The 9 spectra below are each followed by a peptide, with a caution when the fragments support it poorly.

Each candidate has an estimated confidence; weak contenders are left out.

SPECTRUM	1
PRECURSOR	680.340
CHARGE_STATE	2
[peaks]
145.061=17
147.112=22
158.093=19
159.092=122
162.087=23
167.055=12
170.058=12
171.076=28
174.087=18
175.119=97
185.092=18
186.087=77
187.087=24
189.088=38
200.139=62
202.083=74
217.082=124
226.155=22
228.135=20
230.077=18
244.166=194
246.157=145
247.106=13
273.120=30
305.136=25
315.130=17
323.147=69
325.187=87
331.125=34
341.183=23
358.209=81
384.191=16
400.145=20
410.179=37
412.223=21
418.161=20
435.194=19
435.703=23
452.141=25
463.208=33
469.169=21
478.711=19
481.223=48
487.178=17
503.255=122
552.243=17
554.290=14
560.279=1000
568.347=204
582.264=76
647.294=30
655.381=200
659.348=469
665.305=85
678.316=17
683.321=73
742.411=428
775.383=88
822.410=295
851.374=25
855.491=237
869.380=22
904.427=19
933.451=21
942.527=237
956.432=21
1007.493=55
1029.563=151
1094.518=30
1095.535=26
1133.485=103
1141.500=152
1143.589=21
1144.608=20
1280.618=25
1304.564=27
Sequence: TDNSSLSSPLNPK
Conf.: near certain, 99%
Bond coverage: 10 of 12
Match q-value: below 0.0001
Assigned peaks:
  147.11 y1
  244.17 y2
  358.21 y3
  568.35 y5
  655.38 y6
  742.41 y7
  855.49 y8
  942.53 y9
  1029.56 y10
  1143.59 y11
  217.08 b2
  331.13 b3
  418.16 b4
  226.16 y2-18
  341.18 y3-17
  400.15 b4-18
  487.18 b5-18
  189.09 a2
  325.19 internal PLN
  412.22 internal SPLN

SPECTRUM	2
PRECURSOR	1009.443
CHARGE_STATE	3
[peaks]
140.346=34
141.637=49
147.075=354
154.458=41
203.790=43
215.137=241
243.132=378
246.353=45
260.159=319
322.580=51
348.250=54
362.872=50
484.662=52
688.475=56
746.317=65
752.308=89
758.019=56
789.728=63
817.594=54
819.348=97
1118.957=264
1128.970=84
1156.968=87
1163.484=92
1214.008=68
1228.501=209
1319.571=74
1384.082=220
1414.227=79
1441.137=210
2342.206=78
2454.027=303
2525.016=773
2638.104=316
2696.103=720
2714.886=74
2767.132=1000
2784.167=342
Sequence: IEPDMMGVEHGFETASHEGEAGPSAEALQ
Conf.: toss-up, 60%
Assigned peaks:
  147.08 y1
  260.16 y2
  2784.17 y27
  243.13 b2
  2696.10 b26
  2767.13 b27
  1384.08 b27^2+
  1118.96 b21-18^2+
  215.14 a2

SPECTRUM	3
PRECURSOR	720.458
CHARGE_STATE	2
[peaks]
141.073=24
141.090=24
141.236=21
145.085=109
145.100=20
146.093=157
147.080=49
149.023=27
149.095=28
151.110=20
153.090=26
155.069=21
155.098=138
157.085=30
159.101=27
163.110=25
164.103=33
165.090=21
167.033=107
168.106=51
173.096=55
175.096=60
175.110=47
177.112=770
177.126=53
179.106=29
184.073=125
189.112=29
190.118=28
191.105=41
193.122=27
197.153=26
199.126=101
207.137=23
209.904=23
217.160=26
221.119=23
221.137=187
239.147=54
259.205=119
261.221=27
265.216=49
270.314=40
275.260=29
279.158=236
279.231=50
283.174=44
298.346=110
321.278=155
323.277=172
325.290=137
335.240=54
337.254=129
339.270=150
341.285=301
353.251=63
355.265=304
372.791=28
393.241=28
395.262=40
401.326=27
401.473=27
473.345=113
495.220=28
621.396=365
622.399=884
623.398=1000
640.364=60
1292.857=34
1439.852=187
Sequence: AVKVHGLLKTFVK
Conf.: toss-up, 60%
Assigned peaks:
  622.40 y5

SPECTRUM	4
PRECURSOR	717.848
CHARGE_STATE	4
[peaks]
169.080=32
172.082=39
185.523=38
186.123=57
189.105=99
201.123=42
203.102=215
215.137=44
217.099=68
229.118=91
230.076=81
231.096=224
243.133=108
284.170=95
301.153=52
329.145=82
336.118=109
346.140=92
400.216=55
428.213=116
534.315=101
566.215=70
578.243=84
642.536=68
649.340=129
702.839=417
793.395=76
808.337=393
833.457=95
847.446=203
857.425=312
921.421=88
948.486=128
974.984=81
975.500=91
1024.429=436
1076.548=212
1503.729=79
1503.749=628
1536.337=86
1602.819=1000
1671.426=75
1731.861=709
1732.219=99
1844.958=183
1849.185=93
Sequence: TEYGDLELCIEVVDNVQDAIDHIHK
Conf.: near certain, 99%
Bond coverage: 15 of 24
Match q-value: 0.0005
Assigned peaks:
  284.17 y2
  534.32 y4
  649.34 y5
  833.46 y7
  948.49 y8
  1076.55 y9
  702.84 y12^2+
  1503.75 y13
  1602.82 y14
  1731.86 y15
  1844.96 y16
  231.10 b2
  566.22 b5
  808.34 b7
  921.42 b8
  1024.43 b9
  793.40 y14-17^2+
  857.43 y15-18^2+
  203.10 a2
  189.11 internal LC-28
  201.12 internal DL-28
  215.14 internal LE-28
  217.10 internal LC
  229.12 internal DL
  230.08 internal DN
  243.13 internal LE
  329.15 internal VDN
  336.12 internal YGD
  346.14 internal ELC
  428.21 internal VVDN

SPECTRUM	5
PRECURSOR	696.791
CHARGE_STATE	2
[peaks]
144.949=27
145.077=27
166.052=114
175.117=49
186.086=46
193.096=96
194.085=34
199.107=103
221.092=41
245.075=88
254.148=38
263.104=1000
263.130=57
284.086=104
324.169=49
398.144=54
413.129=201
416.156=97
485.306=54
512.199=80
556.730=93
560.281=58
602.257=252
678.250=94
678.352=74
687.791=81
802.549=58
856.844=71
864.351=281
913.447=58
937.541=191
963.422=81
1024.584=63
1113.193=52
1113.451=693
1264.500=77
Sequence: none found

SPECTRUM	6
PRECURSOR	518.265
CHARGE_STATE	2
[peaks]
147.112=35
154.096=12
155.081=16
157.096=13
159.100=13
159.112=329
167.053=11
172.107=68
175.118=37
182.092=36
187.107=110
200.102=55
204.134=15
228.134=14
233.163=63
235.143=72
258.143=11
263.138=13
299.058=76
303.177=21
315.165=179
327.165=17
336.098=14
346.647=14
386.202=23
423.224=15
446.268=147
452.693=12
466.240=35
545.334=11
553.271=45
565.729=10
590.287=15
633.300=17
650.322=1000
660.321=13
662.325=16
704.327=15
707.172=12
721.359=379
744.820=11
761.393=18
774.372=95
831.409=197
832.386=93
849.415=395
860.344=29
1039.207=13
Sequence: SVAQFQAER
Conf.: long shot, 30%
Assigned peaks:
  175.12 y1
  650.32 y5
  849.42 y7
  187.11 b2
  258.14 b3
  386.20 b4
  633.30 y5-17
  831.41 y7-18
  832.39 y7-17
  159.11 a2
  172.11 internal AQ-28
  200.10 internal AQ

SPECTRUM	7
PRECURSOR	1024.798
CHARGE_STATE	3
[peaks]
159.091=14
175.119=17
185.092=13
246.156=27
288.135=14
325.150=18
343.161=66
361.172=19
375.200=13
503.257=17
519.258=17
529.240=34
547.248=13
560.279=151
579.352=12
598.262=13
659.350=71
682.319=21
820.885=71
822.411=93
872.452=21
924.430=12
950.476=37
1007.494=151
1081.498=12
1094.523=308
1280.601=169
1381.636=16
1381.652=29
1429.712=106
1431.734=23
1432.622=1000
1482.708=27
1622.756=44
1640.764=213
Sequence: no reliable match

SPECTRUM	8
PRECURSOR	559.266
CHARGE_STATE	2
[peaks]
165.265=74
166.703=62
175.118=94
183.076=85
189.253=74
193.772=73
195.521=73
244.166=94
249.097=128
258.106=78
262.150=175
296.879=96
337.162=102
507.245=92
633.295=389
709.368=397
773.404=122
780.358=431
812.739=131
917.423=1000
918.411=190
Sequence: none found

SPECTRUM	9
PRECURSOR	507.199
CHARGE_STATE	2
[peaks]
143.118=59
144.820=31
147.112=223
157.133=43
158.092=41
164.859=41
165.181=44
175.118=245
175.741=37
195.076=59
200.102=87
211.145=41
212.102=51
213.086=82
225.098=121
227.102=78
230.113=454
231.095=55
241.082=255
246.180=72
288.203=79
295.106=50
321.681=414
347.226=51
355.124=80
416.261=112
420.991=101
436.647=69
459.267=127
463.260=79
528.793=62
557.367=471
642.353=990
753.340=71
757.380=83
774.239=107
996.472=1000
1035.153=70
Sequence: unidentified

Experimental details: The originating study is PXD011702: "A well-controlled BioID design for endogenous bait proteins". Organism(s): Homo sapiens. The proteins were cleaved with trypsin. Measured on Q Exactive. Processing: isotope clusters collapsed and converted to charge 1; other peaks left as measured.